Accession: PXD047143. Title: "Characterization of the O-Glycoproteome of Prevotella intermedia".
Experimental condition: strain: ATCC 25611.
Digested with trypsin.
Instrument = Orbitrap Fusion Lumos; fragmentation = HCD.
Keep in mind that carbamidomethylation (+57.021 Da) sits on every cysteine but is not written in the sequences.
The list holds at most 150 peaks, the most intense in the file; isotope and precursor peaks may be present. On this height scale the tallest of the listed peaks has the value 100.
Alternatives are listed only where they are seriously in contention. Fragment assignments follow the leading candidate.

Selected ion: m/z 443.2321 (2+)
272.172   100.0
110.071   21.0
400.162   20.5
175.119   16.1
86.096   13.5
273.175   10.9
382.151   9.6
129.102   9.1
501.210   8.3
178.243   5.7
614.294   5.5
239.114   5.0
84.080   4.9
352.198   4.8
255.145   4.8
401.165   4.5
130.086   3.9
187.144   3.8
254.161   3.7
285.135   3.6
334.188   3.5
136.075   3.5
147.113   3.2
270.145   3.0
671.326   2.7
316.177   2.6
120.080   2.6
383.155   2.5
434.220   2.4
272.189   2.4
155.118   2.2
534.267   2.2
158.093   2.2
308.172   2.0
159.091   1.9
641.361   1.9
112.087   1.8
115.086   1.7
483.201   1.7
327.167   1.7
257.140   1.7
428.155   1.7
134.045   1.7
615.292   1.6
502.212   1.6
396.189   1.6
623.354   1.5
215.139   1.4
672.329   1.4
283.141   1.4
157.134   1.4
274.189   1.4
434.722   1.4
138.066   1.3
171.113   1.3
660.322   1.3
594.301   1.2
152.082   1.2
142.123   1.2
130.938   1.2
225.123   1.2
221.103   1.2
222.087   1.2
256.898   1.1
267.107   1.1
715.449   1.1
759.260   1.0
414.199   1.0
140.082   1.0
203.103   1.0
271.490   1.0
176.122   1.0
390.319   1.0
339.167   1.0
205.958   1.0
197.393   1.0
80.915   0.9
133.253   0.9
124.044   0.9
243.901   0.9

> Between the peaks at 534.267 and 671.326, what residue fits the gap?
That is a gap of 137.059, so it matches histidine (H) (residue mass 137.059).

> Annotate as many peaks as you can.
y_1 +R at 175.12, y_2 +P at 272.17, y_4 +FD at 534.27, y_5 +H at 671.33, b_2 +LT at 215.14, b_3 +H at 352.20, b_5 +FD at 614.29, y_1-17 at 158.09, y_2-18 at 254.16, y_2-17 at 255.15, b_3-18 at 334.19, a_2 at 187.14, int. TH-18 at 221.10, int. TH at 239.11, int. HF-28 at 257.14, int. HF at 285.14, int. HFD at 400.16, int. THFD at 501.21, imm L/I at 86.10, imm H at 110.07, imm R-17 at 112.09, imm F at 120.08, y_1 13C at 176.12, y_2 13C at 273.18, int. HFD 13C at 401.17, int. THFD 13C at 502.21, b_5 13C at 615.29, y_5 13C at 672.33

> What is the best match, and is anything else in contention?
LTHFDPR
Confidence: fairly high, 90%
Not ruled out: n/a

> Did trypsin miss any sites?
No missed cleavages.

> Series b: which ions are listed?
b2, b3 and b5.

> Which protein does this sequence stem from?
ADP-ribosylglycohydrolase family protein (CUB97_07535, A0A2M8MBI5), residues 162 to 168; the same sequence is also encoded elsewhere (other genes: 12).

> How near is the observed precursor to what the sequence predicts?
Using the theoretical m/z of 443.2325, one obtains an error of -0.9 ppm.